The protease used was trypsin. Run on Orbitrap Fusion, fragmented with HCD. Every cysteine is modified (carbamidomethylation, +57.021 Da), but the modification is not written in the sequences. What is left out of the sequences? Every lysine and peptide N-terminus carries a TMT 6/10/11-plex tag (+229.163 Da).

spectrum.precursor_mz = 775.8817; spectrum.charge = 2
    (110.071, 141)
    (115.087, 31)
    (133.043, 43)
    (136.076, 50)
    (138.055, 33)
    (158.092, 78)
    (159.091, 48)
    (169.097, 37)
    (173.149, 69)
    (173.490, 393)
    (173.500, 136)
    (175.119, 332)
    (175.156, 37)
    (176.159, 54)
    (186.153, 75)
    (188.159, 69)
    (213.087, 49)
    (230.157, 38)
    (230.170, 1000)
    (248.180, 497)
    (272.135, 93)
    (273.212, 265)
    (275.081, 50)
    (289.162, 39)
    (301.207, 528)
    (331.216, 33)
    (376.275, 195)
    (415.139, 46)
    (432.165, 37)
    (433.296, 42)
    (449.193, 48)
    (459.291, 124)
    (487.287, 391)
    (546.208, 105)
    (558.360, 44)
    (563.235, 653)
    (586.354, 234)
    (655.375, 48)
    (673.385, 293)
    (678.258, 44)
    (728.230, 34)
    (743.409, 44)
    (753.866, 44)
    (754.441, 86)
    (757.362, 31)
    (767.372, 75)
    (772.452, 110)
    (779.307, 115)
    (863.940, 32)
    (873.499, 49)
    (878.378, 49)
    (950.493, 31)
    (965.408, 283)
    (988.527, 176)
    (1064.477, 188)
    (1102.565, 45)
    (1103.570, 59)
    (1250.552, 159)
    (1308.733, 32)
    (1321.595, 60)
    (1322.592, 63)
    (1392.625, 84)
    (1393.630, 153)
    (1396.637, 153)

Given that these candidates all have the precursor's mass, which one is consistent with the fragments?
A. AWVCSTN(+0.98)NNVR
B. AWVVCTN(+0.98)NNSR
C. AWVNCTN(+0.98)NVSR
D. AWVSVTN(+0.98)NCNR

D

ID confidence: firm, 99%
Assigned peaks:
- tag ion, 230.17
- y4, 563.24
- b1, 301.21
- b2, 487.29
- y1, 175.12
- b4, 673.39
- y8, 965.41
- a1, 273.21
- b3, 586.35
- y9, 1064.48
- b7, 988.53
- y10, 1250.55
- a2, 459.29
- y6, 779.31
- b5, 772.45
- y4-NH3, 546.21
- y2-NH3, 272.14
- b5-H2O, 754.44
- y1-NH3, 158.09
- p-NH3^2, 767.37
- b8 13C, 1103.57
- int. NC, 275.08
- b6, 873.50
- y7, 878.38
- imm. W, 159.09
- b4-H2O, 655.38
- y3, 449.19
- b8, 1102.57
- a3, 558.36
- y5, 678.26
- imm. C(cam), 133.04
- y2, 289.16
- y3-NH3, 432.17